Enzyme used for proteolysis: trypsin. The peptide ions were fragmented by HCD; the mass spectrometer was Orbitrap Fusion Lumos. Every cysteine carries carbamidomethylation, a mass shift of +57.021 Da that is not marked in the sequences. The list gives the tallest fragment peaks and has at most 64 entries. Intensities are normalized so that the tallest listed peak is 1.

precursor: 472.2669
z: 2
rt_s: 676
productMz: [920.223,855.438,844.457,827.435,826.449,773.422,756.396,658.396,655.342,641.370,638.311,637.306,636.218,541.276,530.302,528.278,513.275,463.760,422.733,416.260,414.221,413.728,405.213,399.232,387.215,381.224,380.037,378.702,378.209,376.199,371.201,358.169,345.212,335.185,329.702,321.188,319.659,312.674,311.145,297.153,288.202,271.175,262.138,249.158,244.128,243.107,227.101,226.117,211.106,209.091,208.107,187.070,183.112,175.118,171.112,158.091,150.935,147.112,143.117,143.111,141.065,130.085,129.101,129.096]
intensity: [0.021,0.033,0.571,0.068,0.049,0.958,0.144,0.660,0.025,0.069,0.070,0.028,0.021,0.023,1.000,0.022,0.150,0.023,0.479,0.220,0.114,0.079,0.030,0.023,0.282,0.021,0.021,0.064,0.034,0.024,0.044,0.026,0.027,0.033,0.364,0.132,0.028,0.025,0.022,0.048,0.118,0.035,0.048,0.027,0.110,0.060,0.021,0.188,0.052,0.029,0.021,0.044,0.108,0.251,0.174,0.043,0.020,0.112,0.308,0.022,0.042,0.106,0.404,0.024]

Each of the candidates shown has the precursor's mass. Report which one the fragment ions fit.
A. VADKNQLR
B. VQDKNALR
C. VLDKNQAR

Candidate A. b and y ions matched in the spectrum: 12 for A, 4 for B and 3 for C.

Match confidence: 0.99
Annotated peaks: 143.117 [a2+], 158.091 [y1-NH3+], 171.112 [b2+], 175.118 [y1+], 187.070 [int AD], 243.107 [int NQ], 244.128 [int DK], 271.175 [y2-NH3+], 288.202 [y2+], 321.188 [y5-NH3++], 329.702 [y5++], 358.169 [int DKN], 371.201 [int KNQ], 378.209 [y6-H2O++], 378.702 [y6-NH3++], 387.215 [y6++], 399.232 [y3-NH3+], 413.728 [y7-H2O++], 414.221 [y7-NH3++], 416.260 [y3+], 422.733 [y7++], 513.275 [y4-NH3+], 528.278 [b5+], 530.302 [y4+], 641.370 [y5-NH3+], 658.396 [y5+], 756.396 [y6-NH3+], 773.422 [y6+], 826.449 [y7-H2O+], 827.435 [y7-NH3+], 844.457 [y7+]